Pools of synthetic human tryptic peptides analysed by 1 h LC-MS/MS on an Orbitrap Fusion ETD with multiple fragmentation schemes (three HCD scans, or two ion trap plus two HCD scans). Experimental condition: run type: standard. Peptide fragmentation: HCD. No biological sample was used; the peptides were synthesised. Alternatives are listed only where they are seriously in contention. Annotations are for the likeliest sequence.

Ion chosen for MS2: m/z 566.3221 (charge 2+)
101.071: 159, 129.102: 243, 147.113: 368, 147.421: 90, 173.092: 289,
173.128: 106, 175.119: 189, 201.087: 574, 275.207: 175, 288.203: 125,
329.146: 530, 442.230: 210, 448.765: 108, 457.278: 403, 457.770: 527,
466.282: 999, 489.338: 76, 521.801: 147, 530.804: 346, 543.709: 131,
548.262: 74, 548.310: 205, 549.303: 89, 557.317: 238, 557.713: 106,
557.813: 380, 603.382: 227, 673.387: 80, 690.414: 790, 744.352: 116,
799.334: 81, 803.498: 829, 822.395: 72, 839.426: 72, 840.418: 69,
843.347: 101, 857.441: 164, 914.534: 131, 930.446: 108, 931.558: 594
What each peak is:
mz,ion
101.071,Q immonium
129.102,y1-H2O
147.113,y1
173.092,a2
201.087,b2
275.207,y2
329.146,b3
442.230,b4
457.278,y8-H2O 2+
457.770,y8-NH3 2+
466.282,y8 2+
489.338,y4
521.801,y9-H2O 2+
530.804,y9 2+
557.317,precursor-H2O 2+
557.813,precursor-NH3 2+
603.382,y5
673.387,y6-NH3
690.414,y6
744.352,b7
803.498,y7
839.426,b8-H2O
840.418,b8-NH3
857.441,b8
914.534,y8-NH3
931.558,y8
Sequences that fit:
#1 AEQLSNTLKK	99%
Elemental formula: C48H86N14O17
Calculated monoisotopic mass: 1130.6295 Da
Mass error: +0.1 ppm
Measured neutral mass: 1130.630 Da